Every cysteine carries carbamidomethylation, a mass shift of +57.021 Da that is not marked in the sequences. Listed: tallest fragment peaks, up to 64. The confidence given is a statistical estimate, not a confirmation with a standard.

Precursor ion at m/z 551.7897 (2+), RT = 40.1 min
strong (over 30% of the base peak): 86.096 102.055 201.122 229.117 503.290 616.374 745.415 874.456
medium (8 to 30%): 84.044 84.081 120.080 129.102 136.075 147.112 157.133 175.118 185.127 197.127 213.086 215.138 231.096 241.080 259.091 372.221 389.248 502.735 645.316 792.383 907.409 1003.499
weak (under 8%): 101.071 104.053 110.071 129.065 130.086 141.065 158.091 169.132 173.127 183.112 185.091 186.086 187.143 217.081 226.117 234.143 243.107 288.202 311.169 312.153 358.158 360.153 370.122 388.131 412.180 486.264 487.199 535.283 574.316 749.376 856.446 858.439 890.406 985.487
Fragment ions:
m/z 84.044: imm. E-H2O
m/z 86.096: imm. L/I
m/z 102.055: imm. E
m/z 158.091: y1-NH3
m/z 175.118: y1
m/z 187.143: internal TL-CO
m/z 197.127: internal TL-H2O
m/z 201.122: a2
m/z 215.138: internal TL
m/z 229.117: b2
m/z 231.096: internal EE-CO
m/z 241.080: internal EE-H2O
m/z 259.091: internal EE
m/z 288.202: y2
m/z 358.158: b3
m/z 370.122: internal EEE-H2O
m/z 372.221: y3-NH3
m/z 388.131: internal EEE
m/z 389.248: y3
m/z 486.264: y4-NH3
m/z 487.199: b4
m/z 503.290: y4
m/z 616.374: y5
m/z 745.415: y6
m/z 856.446: y7-H2O
m/z 874.456: y7
m/z 985.487: y8-H2O
m/z 1003.499: y8
Sequence: VEEEINTLR (prob. 99%)
Formula: C46H79N13O18; Intensity explained: 68%; Backbone bonds with an ion: 8 of 8; Source protein: Tpd52 like 2b (TPD52L2, A0A671Z1E7); Location: 60-68; Species: Sparus aurata

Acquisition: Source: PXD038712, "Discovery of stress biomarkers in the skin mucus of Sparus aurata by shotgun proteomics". The specimen is from Sparus aurata. Sample details: material: skin mucus; treatment: hypoxia. Protease: trypsin. Measured on Q Exactive.